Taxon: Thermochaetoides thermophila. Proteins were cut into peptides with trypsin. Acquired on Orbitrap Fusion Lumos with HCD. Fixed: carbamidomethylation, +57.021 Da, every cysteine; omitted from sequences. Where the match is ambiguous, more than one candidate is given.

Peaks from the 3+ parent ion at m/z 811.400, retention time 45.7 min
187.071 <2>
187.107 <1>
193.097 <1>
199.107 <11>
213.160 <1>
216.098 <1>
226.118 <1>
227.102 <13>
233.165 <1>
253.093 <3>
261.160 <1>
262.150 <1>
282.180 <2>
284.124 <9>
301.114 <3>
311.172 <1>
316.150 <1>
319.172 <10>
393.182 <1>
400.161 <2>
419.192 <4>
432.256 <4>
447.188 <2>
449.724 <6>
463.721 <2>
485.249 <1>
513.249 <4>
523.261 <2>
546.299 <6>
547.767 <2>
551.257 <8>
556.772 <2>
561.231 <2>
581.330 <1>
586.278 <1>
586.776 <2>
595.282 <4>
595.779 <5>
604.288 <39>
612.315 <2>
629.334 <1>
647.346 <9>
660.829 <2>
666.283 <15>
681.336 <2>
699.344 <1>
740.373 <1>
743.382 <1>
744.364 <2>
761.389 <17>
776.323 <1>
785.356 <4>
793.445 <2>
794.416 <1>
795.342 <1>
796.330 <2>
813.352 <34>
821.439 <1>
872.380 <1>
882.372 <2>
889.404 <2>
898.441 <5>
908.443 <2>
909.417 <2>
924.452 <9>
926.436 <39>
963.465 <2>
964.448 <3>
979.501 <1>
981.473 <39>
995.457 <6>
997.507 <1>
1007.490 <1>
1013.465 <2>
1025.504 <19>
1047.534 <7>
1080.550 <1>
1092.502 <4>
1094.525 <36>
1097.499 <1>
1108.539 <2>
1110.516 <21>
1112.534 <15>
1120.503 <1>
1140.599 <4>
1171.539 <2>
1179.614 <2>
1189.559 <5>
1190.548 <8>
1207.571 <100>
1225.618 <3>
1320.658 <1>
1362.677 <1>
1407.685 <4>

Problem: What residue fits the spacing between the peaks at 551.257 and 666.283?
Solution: A residue mass of 115.027, that of aspartate (D), matches the observed gap of 115.026.

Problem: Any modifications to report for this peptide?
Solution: No.

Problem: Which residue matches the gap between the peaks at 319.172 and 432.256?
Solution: For a gap of 113.084, the match is leucine or isoleucine (L/I), with residue mass 113.084.

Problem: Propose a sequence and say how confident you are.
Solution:
1. DANIHDFIVSLPEGYNTNIGSR - very high, 99%

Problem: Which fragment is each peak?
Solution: 187.071 b2+; 187.107 internal VS; 199.107 internal PE-CO; 213.160 internal IV; 216.098 internal NT; 227.102 internal PE; 233.165 internal FI-CO; 253.093 internal HD; 261.160 internal FI; 262.150 y2+; 284.124 internal PEG; 301.114 b3+; 319.172 y3+; 400.161 internal HDF; 432.256 y4+; 447.188 internal PEGY; 463.721 b8++; 513.249 internal IHDF; 523.261 a5+; 546.299 y5+; 547.767 b10-H2O++; 551.257 b5+; 556.772 b10++; 561.231 internal PEGYN; 595.282 y11-H2O++; 595.779 y11-NH3++; 604.288 y11++; 629.334 y6-H2O+; 647.346 y6+; 660.829 y12++; 666.283 b6+; 743.382 y7-H2O+; 744.364 y7-NH3+; 761.389 y7+; 785.356 a7+; 795.342 b7-H2O+; 796.330 b7-NH3+; 813.352 b7+; 898.441 a8+; 909.417 b8-NH3+; 924.452 y8+; 926.436 b8+; 963.465 y9-H2O+; 964.448 y9-NH3+; 981.473 y9+; 997.507 a9+; 1007.490 b9-H2O+; 1025.504 b9+; 1092.502 y10-H2O+; 1094.525 b10-H2O+; 1110.516 y10+; 1112.534 b10+; 1189.559 y11-H2O+; 1190.548 y11-NH3+; 1207.571 y11+; 1225.618 b11+; 1320.658 y12+; 1407.685 y13+

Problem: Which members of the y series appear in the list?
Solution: y2, y3, y4, y5, y6, y7, y8, y9, y10, y11, y12 and y13.

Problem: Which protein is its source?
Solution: Uncharacterized protein (CTHT_0057800, G0SCM9, Chaetomium thermophilum), residues 1196 to 1217.